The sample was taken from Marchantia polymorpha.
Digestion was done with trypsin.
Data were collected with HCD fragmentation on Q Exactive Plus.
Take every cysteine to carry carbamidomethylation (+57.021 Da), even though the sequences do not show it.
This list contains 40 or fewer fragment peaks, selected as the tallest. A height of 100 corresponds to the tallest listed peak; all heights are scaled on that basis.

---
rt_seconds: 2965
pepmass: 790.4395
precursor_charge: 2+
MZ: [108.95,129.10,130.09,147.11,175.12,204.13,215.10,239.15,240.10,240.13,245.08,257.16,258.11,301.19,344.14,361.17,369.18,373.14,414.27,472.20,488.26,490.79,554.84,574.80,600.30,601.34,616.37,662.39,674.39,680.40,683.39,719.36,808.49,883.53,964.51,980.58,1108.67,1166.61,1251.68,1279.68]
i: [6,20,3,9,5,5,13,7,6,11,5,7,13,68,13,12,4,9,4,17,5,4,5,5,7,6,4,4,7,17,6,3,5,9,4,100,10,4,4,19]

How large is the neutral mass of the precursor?
First m/z − 1.00728, then × 2: 1578.864 Da.

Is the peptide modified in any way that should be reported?
None to report.

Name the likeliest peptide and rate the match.
VDEQKPPGITTLPGK
Chance of being right: 99%

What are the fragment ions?
147.11	y(1)
204.13	y(2)
301.19	y(3)
414.27	y(4)
616.37	y(6)
883.53	y(9)
980.58	y(10)
490.79	y(10)^2
1108.67	y(11)
554.84	y(11)^2
683.39	y(13)^2
215.10	b(2)
344.14	b(3)
472.20	b(4)
600.30	b(5)
964.51	b(9)
1166.61	b(11)
1279.68	b(12)
129.10	y(1)-H2O
130.09	y(1)-NH3
674.39	y(13)-H2O^2
574.80	b(11)-H2O^2
240.10	int EQ-H2O
245.08	int DE
257.16	int QK
258.11	int EQ
373.14	int DEQ